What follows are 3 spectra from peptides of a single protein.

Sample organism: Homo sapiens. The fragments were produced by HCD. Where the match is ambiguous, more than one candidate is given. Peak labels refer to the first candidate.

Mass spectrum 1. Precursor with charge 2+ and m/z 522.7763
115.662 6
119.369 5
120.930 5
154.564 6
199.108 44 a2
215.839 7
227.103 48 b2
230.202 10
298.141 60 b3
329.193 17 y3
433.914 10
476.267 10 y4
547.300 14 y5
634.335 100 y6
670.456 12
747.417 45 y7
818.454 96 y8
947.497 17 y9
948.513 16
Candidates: {"PEALSAFPGR": "very high, 99%"}

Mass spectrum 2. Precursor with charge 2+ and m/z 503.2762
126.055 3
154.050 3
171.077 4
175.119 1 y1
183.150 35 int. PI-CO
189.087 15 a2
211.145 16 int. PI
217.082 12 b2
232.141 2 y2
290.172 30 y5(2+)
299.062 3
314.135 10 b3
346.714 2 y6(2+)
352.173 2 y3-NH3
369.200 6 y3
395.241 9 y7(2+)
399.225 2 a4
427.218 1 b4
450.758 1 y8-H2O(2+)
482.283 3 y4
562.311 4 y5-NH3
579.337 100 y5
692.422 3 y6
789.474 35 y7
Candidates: {"SEPIPIHGR": "very high, 99%"}

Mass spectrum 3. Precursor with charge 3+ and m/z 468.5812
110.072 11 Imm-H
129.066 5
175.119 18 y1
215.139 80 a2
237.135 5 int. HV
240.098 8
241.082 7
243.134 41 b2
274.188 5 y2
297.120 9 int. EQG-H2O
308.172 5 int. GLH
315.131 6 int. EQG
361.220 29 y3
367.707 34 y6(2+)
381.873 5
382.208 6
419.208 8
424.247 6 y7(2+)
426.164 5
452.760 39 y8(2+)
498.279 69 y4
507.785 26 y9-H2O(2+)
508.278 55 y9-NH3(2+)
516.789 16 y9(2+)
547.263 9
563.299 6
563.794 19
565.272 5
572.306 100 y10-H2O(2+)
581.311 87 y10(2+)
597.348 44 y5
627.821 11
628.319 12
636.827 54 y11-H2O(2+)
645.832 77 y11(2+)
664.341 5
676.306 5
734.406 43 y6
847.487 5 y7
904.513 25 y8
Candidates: {"LEEQGLHVHSVR": "very high, 99%"}

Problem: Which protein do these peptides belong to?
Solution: Terminal nucleotidyltransferase 5B (TENT5B, Q96A09).

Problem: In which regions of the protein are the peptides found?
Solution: PEALSAFPGR (38-47), SEPIPIHGR (65-73), LEEQGLHVHSVR (94-105).

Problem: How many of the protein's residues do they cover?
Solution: Sequence coverage: 31/425 residues, 7%.